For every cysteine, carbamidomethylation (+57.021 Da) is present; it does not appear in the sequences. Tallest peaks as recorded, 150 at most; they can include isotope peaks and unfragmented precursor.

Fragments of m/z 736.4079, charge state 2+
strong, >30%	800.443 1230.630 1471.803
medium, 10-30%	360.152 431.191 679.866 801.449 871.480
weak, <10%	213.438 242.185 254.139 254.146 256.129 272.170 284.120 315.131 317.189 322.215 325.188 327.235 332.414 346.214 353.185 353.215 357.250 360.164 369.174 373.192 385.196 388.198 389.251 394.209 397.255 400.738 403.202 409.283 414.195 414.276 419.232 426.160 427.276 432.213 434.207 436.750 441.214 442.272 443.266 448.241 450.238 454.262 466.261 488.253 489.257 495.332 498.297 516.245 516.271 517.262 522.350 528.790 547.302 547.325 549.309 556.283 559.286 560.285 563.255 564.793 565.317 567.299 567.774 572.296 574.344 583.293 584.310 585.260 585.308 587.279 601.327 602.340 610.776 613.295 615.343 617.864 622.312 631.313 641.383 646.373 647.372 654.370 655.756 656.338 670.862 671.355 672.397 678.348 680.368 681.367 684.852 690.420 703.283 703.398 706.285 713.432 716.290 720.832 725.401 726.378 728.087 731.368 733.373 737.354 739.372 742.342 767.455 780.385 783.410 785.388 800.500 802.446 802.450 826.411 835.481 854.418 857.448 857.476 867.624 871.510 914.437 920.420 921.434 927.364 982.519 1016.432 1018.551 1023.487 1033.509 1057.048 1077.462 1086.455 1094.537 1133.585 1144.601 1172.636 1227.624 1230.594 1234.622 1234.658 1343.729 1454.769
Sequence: LKPDFAPGVVMAAR (99%)
Modified residues: none | Molecular formula: C67H110N18O17S | Calculated mass: 1470.8017 Da | Precursor error: -0.3 ppm | Share of listed intensity explained: 66% | Bonds covered: 11 of 13 | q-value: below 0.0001 | From protein: HemY domain membrane protein (CCNA_00073, A0A0H3C3P8) | Location: 261-274 | Residues the ladder does not order: A12-R14
Peak assignments:
b2	242.185
y3	317.189
b3-NH3	322.215
int(APGV)	325.188
int(PDF)	360.152
int(VMAA)	373.192
int(PDFA)	431.191
y4	448.241
b4	454.262
int(KPDF)	488.253
y5	547.302
y11^2	567.299
b5-NH3	584.310
b5-NH3+i	585.308
b5	601.327
y6	646.373
b6-H2O	654.370
y13-H2O^2	670.862
y13-NH3^2	671.355
y13^2	679.866
y13^2+i	680.368
y7	703.398
y8-NH3	783.410
y8	800.443
y8+i	801.449
y8+2i	802.446
y8+2i	802.450
y9	871.480
y10	1018.551
y11	1133.585
y12	1230.630
prec	1471.803

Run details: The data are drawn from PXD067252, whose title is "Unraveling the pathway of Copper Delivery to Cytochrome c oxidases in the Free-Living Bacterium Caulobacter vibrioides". Taxon: Caulobacter vibrioides NA1000. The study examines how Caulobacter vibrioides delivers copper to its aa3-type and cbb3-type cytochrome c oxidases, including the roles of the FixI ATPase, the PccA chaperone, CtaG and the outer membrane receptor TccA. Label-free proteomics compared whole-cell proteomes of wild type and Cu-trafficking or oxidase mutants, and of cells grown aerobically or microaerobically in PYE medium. Protease for the digest: trypsin. The mass spectrometer used for acquisition was timsTOF Pro.